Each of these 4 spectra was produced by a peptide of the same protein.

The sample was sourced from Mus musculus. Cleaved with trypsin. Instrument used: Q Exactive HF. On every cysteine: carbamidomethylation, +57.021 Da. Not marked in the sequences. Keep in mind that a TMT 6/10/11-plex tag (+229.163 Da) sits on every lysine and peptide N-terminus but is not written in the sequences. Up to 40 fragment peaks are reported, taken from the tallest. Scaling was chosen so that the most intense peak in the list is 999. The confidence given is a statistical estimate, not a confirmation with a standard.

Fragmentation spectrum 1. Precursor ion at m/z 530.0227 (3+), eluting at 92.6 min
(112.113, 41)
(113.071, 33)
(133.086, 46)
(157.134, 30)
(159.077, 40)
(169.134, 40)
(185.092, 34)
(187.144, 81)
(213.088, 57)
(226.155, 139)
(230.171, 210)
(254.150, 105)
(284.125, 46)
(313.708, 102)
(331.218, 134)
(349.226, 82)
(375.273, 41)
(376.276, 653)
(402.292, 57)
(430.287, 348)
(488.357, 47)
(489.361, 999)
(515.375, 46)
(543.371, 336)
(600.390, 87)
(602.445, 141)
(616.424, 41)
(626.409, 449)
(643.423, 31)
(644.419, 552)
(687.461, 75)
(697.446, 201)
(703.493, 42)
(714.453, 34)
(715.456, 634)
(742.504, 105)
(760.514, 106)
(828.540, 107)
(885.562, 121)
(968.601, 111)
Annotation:
mz,ion
376.276,y1 +K
489.361,y2 +L
602.445,y3 +I
703.493,y4 +T
760.514,y5 +G
331.218,b1 +T
430.287,b2 +V
543.371,b3 +L
644.419,b4 +T
715.456,b5 +A
828.540,b6 +L
885.562,b7 +G
742.504,y5-H2O
626.409,b4-H2O
697.446,b5-H2O
968.601,b8-H2O
402.292,a2
515.375,a3
616.424,a4
687.461,a5
159.077,internal-GT
230.171,cleaved tag
Match: TVLTALGTILK
Certainty: secure

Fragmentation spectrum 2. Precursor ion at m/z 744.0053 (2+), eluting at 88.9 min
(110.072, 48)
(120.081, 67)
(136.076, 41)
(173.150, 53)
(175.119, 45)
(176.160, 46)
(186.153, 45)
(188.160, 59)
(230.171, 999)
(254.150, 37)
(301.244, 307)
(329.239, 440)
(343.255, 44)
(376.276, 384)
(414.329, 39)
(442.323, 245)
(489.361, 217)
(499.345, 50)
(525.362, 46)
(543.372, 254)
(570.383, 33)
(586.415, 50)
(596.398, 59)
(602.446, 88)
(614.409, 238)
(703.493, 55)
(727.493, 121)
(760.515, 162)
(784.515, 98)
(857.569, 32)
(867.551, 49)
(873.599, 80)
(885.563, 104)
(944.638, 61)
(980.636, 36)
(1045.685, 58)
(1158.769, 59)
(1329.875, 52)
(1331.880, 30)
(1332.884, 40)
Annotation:
mz,ion
376.276,y1 +K
489.361,y2 +L
602.446,y3 +I
703.493,y4 +T
760.515,y5 +G
873.599,y6 +L
944.638,y7 +A
1045.685,y8 +T
1158.769,y9 +L
329.239,b1 +V
442.323,b2 +L
543.372,b3 +T
614.409,b4 +A
727.493,b5 +L
784.515,b6 +G
885.563,b7 +T
525.362,b3-H2O
596.398,b4-H2O
867.551,b7-H2O
980.636,b8-H2O
301.244,a1
414.329,a2
586.415,a4
857.569,a7
230.171,cleaved tag
Match: VLTALGTILK
Certainty: secure

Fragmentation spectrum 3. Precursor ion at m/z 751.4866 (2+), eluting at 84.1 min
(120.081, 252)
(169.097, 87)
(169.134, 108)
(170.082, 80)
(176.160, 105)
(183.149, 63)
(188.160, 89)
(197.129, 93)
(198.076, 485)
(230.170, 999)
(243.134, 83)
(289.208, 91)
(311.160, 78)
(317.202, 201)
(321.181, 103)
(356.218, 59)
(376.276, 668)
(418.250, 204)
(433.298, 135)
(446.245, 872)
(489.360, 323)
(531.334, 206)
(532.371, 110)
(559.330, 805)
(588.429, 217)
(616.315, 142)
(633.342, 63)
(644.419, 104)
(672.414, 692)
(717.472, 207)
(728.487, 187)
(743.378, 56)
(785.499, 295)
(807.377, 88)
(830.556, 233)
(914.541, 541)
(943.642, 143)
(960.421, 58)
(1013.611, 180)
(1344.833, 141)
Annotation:
mz,ion
376.276,y1 +K
489.360,y2 +L
588.429,y3 +V
717.472,y4 +E
830.556,y5 +I
943.642,y6 +I
317.202,b1 +S
446.245,b2 +E
559.330,b3 +I
672.414,b4 +I
785.499,b5 +I
914.541,b6 +E
1013.611,b7 +V
289.208,a1
418.250,a2
531.334,a3
644.419,a4
243.134,internal-EI
356.218,internal-EII
230.170,cleaved tag
Match: SEIIIEVLK
Certainty: secure

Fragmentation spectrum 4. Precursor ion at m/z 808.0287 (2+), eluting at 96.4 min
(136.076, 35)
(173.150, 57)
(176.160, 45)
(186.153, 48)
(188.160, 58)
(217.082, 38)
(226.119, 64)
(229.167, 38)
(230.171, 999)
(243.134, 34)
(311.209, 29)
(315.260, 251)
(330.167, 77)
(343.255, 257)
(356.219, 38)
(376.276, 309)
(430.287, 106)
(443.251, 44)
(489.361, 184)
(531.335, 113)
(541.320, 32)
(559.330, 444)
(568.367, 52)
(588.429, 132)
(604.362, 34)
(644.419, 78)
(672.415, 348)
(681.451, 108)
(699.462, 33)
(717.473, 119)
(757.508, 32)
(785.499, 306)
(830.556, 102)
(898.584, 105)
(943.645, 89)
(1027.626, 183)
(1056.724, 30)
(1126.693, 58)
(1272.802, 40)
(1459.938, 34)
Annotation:
mz,ion
376.276,y1 +K
489.361,y2 +L
588.429,y3 +V
717.473,y4 +E
830.556,y5 +I
943.645,y6 +I
1056.724,y7 +I
1272.802,y9 +SE
343.255,b1 +I
430.287,b2 +S
559.330,b3 +E
672.415,b4 +I
785.499,b5 +I
898.584,b6 +I
1027.626,b7 +E
1126.693,b8 +V
699.462,y4-H2O
541.320,b3-H2O
315.260,a1
531.335,a3
644.419,a4
757.508,a5
217.082,internal-SE
243.134,internal-EI
330.167,internal-SEI
356.219,internal-EII
443.251,internal-SEII
230.171,cleaved tag
Match: ISEIIIEVLK
Certainty: secure

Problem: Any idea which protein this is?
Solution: Myoglobin (Mb, P04247).

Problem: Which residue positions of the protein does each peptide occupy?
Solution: TVLTALGTILK (68-78), VLTALGTILK (69-78), ISEIIIEVLK (108-117), SEIIIEVLK (109-117).

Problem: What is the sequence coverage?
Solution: They account for 21 of the protein's 154 residues (14%).